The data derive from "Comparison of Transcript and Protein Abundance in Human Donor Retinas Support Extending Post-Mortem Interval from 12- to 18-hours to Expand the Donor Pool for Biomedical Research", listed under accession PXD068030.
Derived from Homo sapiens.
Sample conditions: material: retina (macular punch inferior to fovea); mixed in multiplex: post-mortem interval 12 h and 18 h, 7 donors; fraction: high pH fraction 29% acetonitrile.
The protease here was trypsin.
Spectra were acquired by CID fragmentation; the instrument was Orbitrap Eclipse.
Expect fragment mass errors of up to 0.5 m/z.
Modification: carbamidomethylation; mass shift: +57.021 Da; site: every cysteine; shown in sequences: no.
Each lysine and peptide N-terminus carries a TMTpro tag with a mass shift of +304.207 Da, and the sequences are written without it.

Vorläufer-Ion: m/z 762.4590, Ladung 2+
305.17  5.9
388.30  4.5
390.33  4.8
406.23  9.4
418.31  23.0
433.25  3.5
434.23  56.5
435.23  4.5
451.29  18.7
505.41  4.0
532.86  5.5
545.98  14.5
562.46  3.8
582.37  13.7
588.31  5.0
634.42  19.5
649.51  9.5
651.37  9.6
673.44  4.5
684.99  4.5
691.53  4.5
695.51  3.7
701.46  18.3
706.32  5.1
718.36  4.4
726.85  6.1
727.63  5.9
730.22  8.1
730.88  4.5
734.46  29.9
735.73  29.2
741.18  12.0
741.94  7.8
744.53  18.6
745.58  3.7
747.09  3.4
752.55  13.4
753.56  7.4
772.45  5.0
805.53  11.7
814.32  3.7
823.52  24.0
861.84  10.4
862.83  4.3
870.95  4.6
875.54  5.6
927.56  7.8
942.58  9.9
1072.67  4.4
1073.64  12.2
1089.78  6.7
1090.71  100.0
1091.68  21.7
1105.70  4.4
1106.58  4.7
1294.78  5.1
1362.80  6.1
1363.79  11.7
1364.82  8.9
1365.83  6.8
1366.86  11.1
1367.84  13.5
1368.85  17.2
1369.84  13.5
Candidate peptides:
- EPGIAGLMK (0.99)
Elemental formula: C56[13C]14H120N12[15N]4O18S
Calculated monoisotopic mass: 1522.9038 Da
Mass error: -0.3 ppm
Explained intensity: 54%
Bonds covered: 7 of 8
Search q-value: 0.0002
Species: Homo sapiens
Neutral mass: 1522.903 Da
Residues the ladder does not order: P2-G3
Assigned peaks: [(406.23, "a1"), (433.25, "y1-H2O"), (434.23, "b1"), (435.23, "b1 iso1"), (451.29, "y1"), (545.98, "y8^2"), (582.37, "y2"), (588.31, "b3"), (673.44, "a4"), (695.51, "y3"), (701.46, "b4"), (734.46, "y4-H2O"), (744.53, "a5"), (752.55, "y4"), (772.45, "b5"), (805.53, "y5-H2O"), (823.52, "y5"), (942.58, "b7"), (1072.67, "y8-H2O"), (1073.64, "b8"), (1090.71, "y8"), (1091.68, "y8 iso1")]